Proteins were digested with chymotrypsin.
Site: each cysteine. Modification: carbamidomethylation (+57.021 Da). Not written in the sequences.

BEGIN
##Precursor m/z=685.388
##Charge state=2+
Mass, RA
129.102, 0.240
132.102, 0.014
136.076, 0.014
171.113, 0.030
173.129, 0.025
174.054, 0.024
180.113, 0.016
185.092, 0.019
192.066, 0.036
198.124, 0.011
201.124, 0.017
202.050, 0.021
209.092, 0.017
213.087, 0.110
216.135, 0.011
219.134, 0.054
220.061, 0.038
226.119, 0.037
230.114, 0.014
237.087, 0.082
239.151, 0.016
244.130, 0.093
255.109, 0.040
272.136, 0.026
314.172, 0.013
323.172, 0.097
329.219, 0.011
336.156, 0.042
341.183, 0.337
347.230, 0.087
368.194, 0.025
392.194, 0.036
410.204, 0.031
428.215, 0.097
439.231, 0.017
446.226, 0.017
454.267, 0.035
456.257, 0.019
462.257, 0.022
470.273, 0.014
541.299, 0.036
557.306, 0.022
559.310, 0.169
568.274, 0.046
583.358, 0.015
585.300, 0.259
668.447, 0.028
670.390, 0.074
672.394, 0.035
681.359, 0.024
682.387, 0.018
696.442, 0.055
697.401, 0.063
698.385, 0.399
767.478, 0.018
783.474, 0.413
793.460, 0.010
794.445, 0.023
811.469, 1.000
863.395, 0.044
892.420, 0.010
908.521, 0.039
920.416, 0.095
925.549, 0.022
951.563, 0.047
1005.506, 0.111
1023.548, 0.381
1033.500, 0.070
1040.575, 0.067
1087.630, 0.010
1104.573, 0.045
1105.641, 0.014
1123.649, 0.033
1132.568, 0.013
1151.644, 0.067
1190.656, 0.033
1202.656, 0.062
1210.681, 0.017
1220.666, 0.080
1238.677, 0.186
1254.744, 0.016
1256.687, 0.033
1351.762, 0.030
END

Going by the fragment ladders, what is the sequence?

Given a precursor m/z of 685.388 and a charge of 2+, the neutral mass equals 1368.761 Da.

y series, read from the C-terminus, starting from water plus a proton (19.018):
y1 132.102: +113.084 = L/I
y2 219.134: +87.032 = S
y3 347.230: +128.096 = K
y4 462.257: +115.027 = D
y5 559.310: +97.053 = P
y6 672.394: +113.084 = L/I
y? 1254.744: +582.350 = an unresolved gap
Beyond the last y ion, up to the whole peptide (MH+): 115.02 = D

The b-ion series, read from the N-terminus, with a start of 1.007 (one proton):
b2 272.136: +271.129 = a gap that may be D + R (this step gives no order)
b4 456.257: +184.121 = a gap that may be A + L/I (this step gives no order)
b5 585.300: +129.043 = E
b6 698.385: +113.085 = L/I
b7 811.469: +113.084 = L/I
b8 908.521: +97.052 = P
b9 1023.548: +115.027 = D
b10 1151.644: +128.096 = K
b11 1238.677: +87.033 = S
Difference between MH+ less water and the last b ion: 113.08 = L/I

The complement of y 1254.744 lies 156.10 from b 272.136: R

Result: DR<184.121>ELLPDKSL, incomplete where a mass is shown. L is written for L/I.

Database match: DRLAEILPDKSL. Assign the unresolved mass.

184.121: LA, 184.121 by calculation
Its calculated mass is 1368.761 Da, and the precursor gives 1368.761.

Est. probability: 99%
Fragment assignments: {"132.102": "y1", "219.134": "y2", "347.230": "y3", "462.257": "y4", "559.310": "y5", "672.394": "y6", "1254.744": "y11", "272.136": "b2", "456.257": "b4", "585.300": "b5", "698.385": "b6", "811.469": "b7", "908.521": "b8", "1023.548": "b9", "1151.644": "b10", "1238.677": "b11", "201.124": "y2-H2O", "329.219": "y3-H2O", "541.299": "y5-H2O", "255.109": "b2-NH3", "368.194": "b3-NH3", "439.231": "b4-NH3", "568.274": "b5-NH3", "681.359": "b6-NH3", "341.183": "b6-NH3²⁺", "793.460": "b7-H2O", "794.445": "b7-NH3", "1220.666": "b11-H2O", "557.306": "a5", "670.390": "a6", "783.474": "a7", "1123.649": "a10", "1210.681": "a11", "185.092": "internal-PD-CO", "198.124": "internal-KS-H2O", "213.087": "internal-PD", "216.135": "internal-KS", "244.130": "internal-DK", "314.172": "internal-LAE", "428.215": "internal-PDKS", "454.267": "internal-LPDK", "470.273": "internal-RLAE"}